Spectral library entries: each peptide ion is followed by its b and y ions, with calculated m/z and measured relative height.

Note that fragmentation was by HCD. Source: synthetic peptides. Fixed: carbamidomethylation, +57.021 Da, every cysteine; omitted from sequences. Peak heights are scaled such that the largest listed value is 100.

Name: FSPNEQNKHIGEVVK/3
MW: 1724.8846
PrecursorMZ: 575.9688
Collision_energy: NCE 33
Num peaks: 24
147.113 24 y1
173.128 1 y3++
235.108 31 b2
246.181 14 y2
322.703 1 y6++
345.250 7 y3
391.232 10 y7++
455.279 1 y8++
474.292 1 y4
512.301 2 y9++
531.314 23 y5
626.807 1 b11++
640.852 15 y11++
644.398 19 y6
691.328 2 b12++
697.873 41 y12++
740.863 2 b13++
746.399 100 y13++
781.457 18 y7
789.915 16 y14++
909.552 4 y8
1023.595 5 y9
1151.653 2 y10
1280.696 2 y11

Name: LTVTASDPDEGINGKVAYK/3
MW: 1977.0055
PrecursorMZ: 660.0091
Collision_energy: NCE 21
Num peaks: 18
147.113 1 y1
215.139 36 b2
310.176 1 y2
314.207 2 b3
381.213 1 y3
415.255 8 b4
486.292 3 b5
539.798 2 y10++
645.838 24 y12++
688.351 2 b7
703.352 10 y13++
746.868 38 y14++
779.441 1 y7
782.386 42 y15++
832.910 100 y16++
882.444 78 y17++
932.968 13 y18++
1290.669 2 y12

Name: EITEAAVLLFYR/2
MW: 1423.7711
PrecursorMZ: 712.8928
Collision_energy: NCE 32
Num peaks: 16
175.119 75 y1
243.134 32 b2
338.182 15 y2
344.182 10 b3
473.224 9 b4
485.251 45 y3
544.261 7 b5
598.335 48 y4
615.298 8 b6
711.419 99 y5
714.367 6 b7
810.487 80 y6
881.524 100 y7
952.561 98 y8
1081.604 40 y9
1182.652 87 y10

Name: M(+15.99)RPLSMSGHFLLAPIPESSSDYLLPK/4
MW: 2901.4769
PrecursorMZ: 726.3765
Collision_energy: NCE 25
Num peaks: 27
147.113 3 y1
244.166 18 y2
357.250 3 y3
486.585 4 b13+++
507.236 1 b9++
518.935 3 b14+++
580.771 10 b10++
601.313 2 b5
618.311 94 y11++
633.397 2 y5
637.313 16 b11++
693.855 36 b12++
723.380 3 y13++
729.373 100 b13++
732.353 2 b6
748.424 3 y6
777.900 11 b14++
834.442 61 b15++
835.456 30 y7
919.464 2 b25+++
922.488 6 y8
947.489 5 b17++
1009.520 13 y9
1138.563 4 y10
1235.615 17 y11
1273.618 2 b11
1273.625 2 b23++

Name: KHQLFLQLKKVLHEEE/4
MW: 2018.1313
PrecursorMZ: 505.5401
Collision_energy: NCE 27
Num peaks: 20
148.060 64 y1
254.156 7 b4++
266.161 5 b2
327.690 12 b5++
384.232 12 b6++
394.220 11 b3
448.261 6 b7++
504.952 62 y12+++
507.304 7 b4
538.672 6 b13+++
543.205 4 y4
562.819 11 y9++
581.686 11 b14+++
624.700 26 b15+++
626.848 100 y10++
631.019 43 y15+++
654.372 7 b5
683.390 50 y11++
756.925 25 y12++
767.456 8 b6

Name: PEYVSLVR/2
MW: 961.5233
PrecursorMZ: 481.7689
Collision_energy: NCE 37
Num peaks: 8
175.119 39 y1
227.103 72 b2
387.271 4 y3
390.166 15 b3
474.303 40 y4
573.372 38 y5
736.435 100 y6
865.478 73 y7

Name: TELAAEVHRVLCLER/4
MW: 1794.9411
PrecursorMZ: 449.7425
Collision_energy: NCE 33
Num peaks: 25
175.119 19 y1
231.098 24 b2
304.162 3 y2
344.182 2 b3
361.534 7 y8+++
394.557 6 y9+++
395.218 1 y6++
417.246 4 y3
437.571 2 y10+++
461.250 10 y11+++
473.269 15 y7++
484.930 7 y12+++
504.267 1 b9++
522.624 1 y13+++
541.798 46 y8++
577.276 8 y4
591.332 48 y9++
655.854 47 y10++
690.359 7 b12++
690.360 7 y5
691.372 100 y11++
726.891 96 y12++
783.433 2 y13++
789.429 8 y6
1007.527 1 b9

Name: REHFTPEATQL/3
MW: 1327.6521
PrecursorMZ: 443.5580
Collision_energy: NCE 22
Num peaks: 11
132.102 80 y1
260.160 8 y2
336.167 9 b5++
423.210 9 b3
449.214 46 b7++
484.733 100 b8++
535.257 51 b9++
570.278 8 b4
599.286 41 b10++
658.341 7 y6
671.326 38 b5

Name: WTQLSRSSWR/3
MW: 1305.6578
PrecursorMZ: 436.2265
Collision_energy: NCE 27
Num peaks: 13
175.119 11 y1
288.134 3 b2
346.185 1 y5++
361.198 1 y2
389.701 13 y6++
430.225 2 b7++
446.243 21 y7++
448.230 1 y3
510.273 56 y8++
535.262 4 y4
560.797 100 y9++
566.780 2 b9++
946.474 1 b8

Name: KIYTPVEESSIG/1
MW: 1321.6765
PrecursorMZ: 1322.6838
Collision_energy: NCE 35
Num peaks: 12
189.123 12 y2
242.186 18 b2
405.250 26 b3
506.297 100 b4
603.350 11 b5
621.273 13 y6
720.341 18 y7
817.394 92 y8
831.461 35 b7
918.441 15 y9
960.504 23 b8
1047.536 13 b9